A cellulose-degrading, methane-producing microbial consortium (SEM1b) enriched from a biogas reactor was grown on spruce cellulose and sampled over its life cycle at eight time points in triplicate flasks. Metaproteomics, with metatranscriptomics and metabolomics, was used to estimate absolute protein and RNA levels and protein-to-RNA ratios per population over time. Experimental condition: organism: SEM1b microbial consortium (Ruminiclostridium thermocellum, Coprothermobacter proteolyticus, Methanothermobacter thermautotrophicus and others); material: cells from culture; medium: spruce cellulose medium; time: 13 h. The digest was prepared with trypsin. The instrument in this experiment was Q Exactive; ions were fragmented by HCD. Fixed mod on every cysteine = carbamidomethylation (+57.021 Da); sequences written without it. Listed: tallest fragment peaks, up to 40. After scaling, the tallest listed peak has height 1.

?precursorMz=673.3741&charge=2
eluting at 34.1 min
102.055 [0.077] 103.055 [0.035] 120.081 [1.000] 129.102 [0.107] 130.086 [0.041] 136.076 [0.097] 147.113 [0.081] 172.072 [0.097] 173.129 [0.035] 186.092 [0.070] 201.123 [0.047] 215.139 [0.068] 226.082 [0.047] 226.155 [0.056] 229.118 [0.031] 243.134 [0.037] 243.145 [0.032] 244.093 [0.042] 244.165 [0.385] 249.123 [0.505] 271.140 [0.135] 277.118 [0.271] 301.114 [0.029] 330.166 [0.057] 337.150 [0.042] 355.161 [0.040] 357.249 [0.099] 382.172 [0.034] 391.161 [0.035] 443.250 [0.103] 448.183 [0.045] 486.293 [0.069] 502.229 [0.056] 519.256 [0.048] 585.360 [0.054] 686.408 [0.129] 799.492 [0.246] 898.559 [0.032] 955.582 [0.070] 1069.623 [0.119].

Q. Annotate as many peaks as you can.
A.
| m/z | ion |
|---|---|
| 120.081 | imm(F) |
| 249.123 | a2 |
| 244.165 | y2 |
| 277.118 | b2 |
| 799.492 | y7 |
| 271.140 | internal NGV |
| 686.408 | y6 |
| 1069.623 | y10 |
| 129.102 | y1-H2O |
| 443.250 | internal LTVE |
| 357.249 | y3 |
| 172.072 | internal NG |
| 147.113 | y1 |
| 102.055 | imm(E) |
| 955.582 | y9 |
| 486.293 | y4 |
| 215.139 | internal LT |
| 330.166 | internal TVE |
| 226.155 | y2-H2O |
| 585.360 | y5 |
| 201.123 | internal TV |
| 226.082 | internal EN-H2O |
| 448.183 | b4 |
| 244.093 | internal EN |
| 130.086 | y1-NH3 |
| 243.134 | internal EL |
| 173.129 | internal TV-CO |
| 391.161 | b3 |
| 898.559 | y8 |
| 229.118 | internal VE |
| 301.114 | internal ENG |

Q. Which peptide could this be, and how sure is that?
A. FENGVLTVELPK, secure